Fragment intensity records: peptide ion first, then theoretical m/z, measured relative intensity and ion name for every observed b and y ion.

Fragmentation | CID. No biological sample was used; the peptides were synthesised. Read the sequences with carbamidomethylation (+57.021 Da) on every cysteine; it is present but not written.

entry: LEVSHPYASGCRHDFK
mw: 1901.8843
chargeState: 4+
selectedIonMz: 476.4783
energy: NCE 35
peaks:
  147.113: 1  # y1
  205.108: 1  # y3^2
  234.794: 1  # y5^3
  243.134: 11  # b2
  283.650: 1  # b5^2
  294.181: 14  # y2
  307.145: 1  # y7^3
  332.177: 1  # b6^2
  336.156: 1  # y8^3
  342.202: 1  # b3
  351.688: 1  # y5^2
  359.835: 1  # y9^3
  409.208: 1  # y3
  414.189: 1  # y10^3
  429.234: 1  # b4
  446.540: 20  # y11^3
  449.227: 1  # b8^2
  460.214: 1  # y7^2
  492.226: 5  # y12^3
  492.743: 5  # b9^2
  521.237: 8  # y13^3
  521.254: 8  # b10^2
  537.244: 34  # b14^3
  539.248: 2  # y9^2
  546.267: 1  # y4
  554.260: 100  # y14^3
  566.293: 3  # b5
  586.267: 2  # b15^3
  597.274: 30  # y15^3
  601.269: 1  # b11^2
  620.780: 1  # y10^2
  663.346: 1  # b6
  669.306: 9  # y11^2
  679.320: 1  # b12^2
  702.368: 1  # y5
  737.836: 1  # y12^2
  747.849: 1  # b13^2
  781.352: 1  # y13^2
  805.362: 1  # b14^2
  826.409: 1  # b7
  897.446: 1  # b8
  1240.553: 1  # y10

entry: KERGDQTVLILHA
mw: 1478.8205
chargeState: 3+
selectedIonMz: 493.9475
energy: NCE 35
peaks:
  227.114: 25  # y2
  227.145: 25  # y4^2
  236.137: 1  # b4^2
  258.145: 1  # b2
  283.687: 3  # y5^2
  293.651: 25  # b5^2
  333.221: 2  # y6^2
  340.198: 19  # y3
  357.680: 8  # b6^2
  383.745: 2  # y7^2
  408.204: 23  # b7^2
  414.246: 3  # b3
  447.774: 4  # y8^2
  453.282: 31  # y4
  457.738: 85  # b8^2
  505.287: 5  # y9^2
  514.280: 22  # b9^2
  566.366: 100  # y5
  570.822: 71  # b10^2
  586.294: 17  # b5
  611.849: 6  # y11^2
  627.364: 46  # b11^2
  665.434: 23  # y6
  676.370: 39  # y12^2
  695.894: 8  # b12^2
  714.353: 6  # b6
  766.482: 8  # y7
  815.401: 3  # b7
  894.541: 8  # y8
  914.469: 2  # b8
  1009.568: 1  # y9
  1027.553: 1  # b9
  1140.637: 1  # b10
  1253.721: 1  # b11

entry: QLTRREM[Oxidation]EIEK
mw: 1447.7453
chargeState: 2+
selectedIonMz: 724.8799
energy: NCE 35
peaks:
  276.155: 1  # y2
  466.243: 1  # b7^2
  475.734: 1  # y7^2
  499.299: 2  # b4
  518.282: 1  # y4
  530.764: 6  # b8^2
  587.306: 3  # b9^2
  604.309: 1  # y9^2
  651.827: 40  # b10^2
  655.400: 2  # b5
  660.851: 100  # y10^2
  665.317: 2  # y5
  784.442: 1  # b6
  950.461: 1  # y7
  1302.647: 1  # b10

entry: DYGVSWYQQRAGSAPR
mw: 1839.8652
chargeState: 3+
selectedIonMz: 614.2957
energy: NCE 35
peaks:
  175.119: 1  # y1
  244.135: 1  # y5^2
  272.172: 1  # y2
  279.098: 6  # b2
  336.119: 12  # b3
  343.209: 1  # y3
  357.704: 2  # y7^2
  421.733: 3  # y8^2
  430.241: 1  # y4
  435.187: 12  # b4
  485.762: 6  # y9^2
  487.262: 4  # y5
  522.219: 9  # b5
  558.299: 4  # y6
  567.294: 17  # y10^2
  642.294: 3  # b10^2
  660.334: 17  # y11^2
  677.812: 4  # b11^2
  703.850: 100  # y12^2
  706.323: 3  # b12^2
  708.299: 3  # b6
  714.401: 1  # y7
  749.839: 1  # b13^2
  753.384: 7  # y13^2
  781.895: 47  # y14^2
  785.358: 1  # b14^2
  833.884: 1  # b15^2
  842.459: 1  # y8
  863.426: 1  # y15^2
  871.362: 2  # b7
  970.518: 1  # y9
  999.421: 1  # b8
  1127.479: 1  # b9
  1133.581: 1  # y10
  1283.580: 1  # b10
  1406.692: 1  # y12

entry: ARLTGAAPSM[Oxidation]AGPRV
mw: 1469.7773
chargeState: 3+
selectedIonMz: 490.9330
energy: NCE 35
peaks:
  171.118: 1  # b3^2
  186.124: 1  # y3^2
  221.642: 1  # b4^2
  228.146: 1  # b2
  250.153: 1  # y5^2
  274.187: 1  # y2
  285.672: 1  # b6^2
  321.190: 11  # b7^2
  323.671: 4  # y6^2
  341.230: 1  # b3
  367.187: 1  # y7^2
  369.716: 5  # b8^2
  371.240: 8  # y3
  413.233: 5  # b9^2
  415.713: 100  # y8^2
  428.262: 17  # y4
  442.277: 6  # b4
  451.232: 9  # y9^2
  499.299: 15  # y5
  515.261: 1  # y11^2
  522.269: 17  # b11^2
  550.779: 8  # b12^2
  565.785: 1  # y12^2
  570.336: 12  # b6
  599.306: 1  # b13^2
  622.327: 1  # y13^2
  641.373: 86  # b7
  646.334: 4  # y6
  677.356: 7  # b14^2
  733.366: 3  # y7
  738.426: 1  # b8
  825.458: 2  # b9
  830.419: 12  # y8
  901.456: 1  # y9
  972.493: 1  # y10
  1029.515: 1  # y11
  1100.552: 1  # b12

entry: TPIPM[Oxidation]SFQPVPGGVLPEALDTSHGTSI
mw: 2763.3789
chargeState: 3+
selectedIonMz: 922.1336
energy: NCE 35
peaks:
  301.151: 1  # y6^2
  312.192: 3  # b3
  351.674: 1  # y7^2
  377.203: 1  # y4
  501.249: 1  # y10^2
  514.262: 1  # y5
  556.280: 2  # b5
  601.294: 1  # y6
  614.296: 4  # y12^2
  643.312: 3  # b6
  670.838: 3  # y13^2
  702.342: 2  # y7
  720.372: 2  # y14^2
  777.394: 1  # y16^2
  790.380: 7  # b7
  817.369: 99  # y8
  825.920: 25  # y17^2
  875.455: 2  # y18^2
  930.453: 2  # y9
  988.010: 1  # y20^2
  1001.490: 2  # y10
  1015.492: 3  # b9
  1061.544: 2  # y21^2
  1105.060: 1  # y22^2
  1114.560: 100  # b10
  1130.532: 1  # y11
  1194.599: 6  # b23^2
  1211.613: 7  # b11
  1223.110: 1  # b24^2
  1227.585: 25  # y12
  1268.634: 2  # b12
  1283.646: 1  # y25^2
  1317.149: 1  # b26^2
  1325.656: 4  # b13
  1332.173: 1  # y26^2
  1340.669: 3  # y13
  1424.724: 11  # b14
  1439.738: 1  # y14
  1496.759: 1  # y15
  1537.808: 22  # b15
  1634.861: 5  # b16
  1650.833: 7  # y17

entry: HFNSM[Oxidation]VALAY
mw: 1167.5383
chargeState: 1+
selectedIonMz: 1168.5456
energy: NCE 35
peaks:
  366.202: 1  # y3
  399.178: 1  # b3
  437.239: 1  # y4
  486.210: 2  # b4
  633.245: 5  # b5
  683.343: 1  # y6
  732.313: 14  # b6
  770.375: 1  # y7
  803.350: 21  # b7
  884.418: 1  # y8
  916.435: 58  # b8
  987.472: 100  # b9
  1031.487: 1  # y9

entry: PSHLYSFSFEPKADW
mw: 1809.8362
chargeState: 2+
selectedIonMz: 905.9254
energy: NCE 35
peaks:
  320.124: 1  # y2
  322.151: 3  # b3
  391.161: 1  # y3
  435.235: 9  # b4
  446.714: 1  # y7^2
  460.219: 1  # b8^2
  490.230: 1  # y8^2
  519.256: 3  # y4
  533.753: 1  # b9^2
  598.275: 17  # b10^2
  598.298: 17  # b5
  607.280: 1  # y10^2
  616.309: 64  # y5
  685.330: 8  # b6
  688.812: 2  # y11^2
  710.848: 3  # b12^2
  745.352: 12  # y6
  745.354: 12  # y12^2
  746.367: 13  # b13^2
  803.880: 100  # b14^2
  813.883: 43  # y13^2
  832.399: 15  # b7
  857.399: 5  # y14^2
  892.420: 5  # y7
  919.431: 8  # b8
  979.452: 20  # y8
  1066.499: 14  # b9
  1126.520: 13  # y9
  1195.542: 79  # b10
  1213.552: 30  # y10
  1292.595: 2  # b11
  1376.616: 34  # y11
  1420.690: 2  # b12
  1489.700: 12  # y12
  1491.727: 2  # b13
  1606.754: 1  # b14
  1626.759: 1  # y13
  1713.791: 1  # y14

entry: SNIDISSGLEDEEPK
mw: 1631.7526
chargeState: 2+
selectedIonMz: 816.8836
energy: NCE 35
peaks:
  244.166: 5  # y2
  315.166: 5  # b3
  373.208: 3  # y3
  430.193: 15  # b4
  430.206: 15  # y7^2
  502.233: 4  # y9^2
  502.251: 4  # y4
  543.277: 27  # b5
  602.291: 2  # y11^2
  617.278: 13  # y5
  630.309: 10  # b6
  716.346: 12  # y13^2
  717.341: 9  # b7
  746.320: 19  # y6
  773.368: 1  # y14^2
  774.363: 4  # b8
  859.404: 10  # y7
  887.447: 8  # b9
  916.426: 30  # y8
  1003.458: 35  # y9
  1016.490: 7  # b10
  1090.490: 100  # y10
  1131.516: 4  # b11
  1203.574: 17  # y11
  1260.559: 8  # b12
  1318.601: 25  # y12
  1389.602: 17  # b13
  1431.685: 3  # y13
  1486.654: 1  # b14
  1545.728: 1  # y14